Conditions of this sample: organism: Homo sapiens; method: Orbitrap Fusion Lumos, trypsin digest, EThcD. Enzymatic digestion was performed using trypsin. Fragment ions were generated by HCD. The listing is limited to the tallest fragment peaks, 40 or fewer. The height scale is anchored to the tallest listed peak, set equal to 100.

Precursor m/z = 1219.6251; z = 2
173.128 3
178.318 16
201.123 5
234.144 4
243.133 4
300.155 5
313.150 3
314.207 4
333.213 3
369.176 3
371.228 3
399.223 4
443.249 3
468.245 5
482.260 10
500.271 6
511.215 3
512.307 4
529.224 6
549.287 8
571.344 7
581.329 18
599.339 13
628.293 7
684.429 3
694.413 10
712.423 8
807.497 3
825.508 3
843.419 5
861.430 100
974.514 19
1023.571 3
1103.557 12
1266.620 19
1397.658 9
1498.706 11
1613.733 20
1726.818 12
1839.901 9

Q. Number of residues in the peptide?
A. A total of 22 residues.

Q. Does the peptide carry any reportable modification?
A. No.

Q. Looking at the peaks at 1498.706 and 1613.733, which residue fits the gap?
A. The gap equals 115.027 and corresponds to aspartate (D), which has a residue mass of 115.027.

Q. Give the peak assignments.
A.
- y2, 234.144
- y3, 333.213
- y5, 549.287
- y8, 861.430
- y9, 974.514
- y10, 1103.557
- y11, 1266.620
- y12, 1397.658
- y13, 1498.706
- y14, 1613.733
- y15, 1726.818
- y16, 1839.901
- b2, 201.123
- b3, 314.207
- b4, 443.249
- b5, 500.271
- b6, 599.339
- b7, 712.423
- b8, 825.508
- y8-H2O, 843.419
- b5-H2O, 482.260
- b6-H2O, 581.329
- b7-H2O, 694.413
- b8-H2O, 807.497
- b10-H2O, 1023.571
- a2, 173.128
- a6, 571.344
- a7, 684.429
- internal LE, 243.133
- internal LEG, 300.155
- internal PSQ, 313.150
- internal LEGV, 399.223
- internal PSQSE, 529.224
- internal PSQSEV, 628.293

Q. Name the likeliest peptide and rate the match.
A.
1. SILEGVLLDTMYEIPSQSEVSK [near certain, 99%]

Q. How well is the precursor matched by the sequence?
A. The calculated m/z comes out at 1219.6222, for an error of +2.4 ppm.

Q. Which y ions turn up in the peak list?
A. y2, y3, y5, y8, y9, y10, y11, y12, y13, y14, y15 and y16.

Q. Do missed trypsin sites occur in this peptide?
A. None present.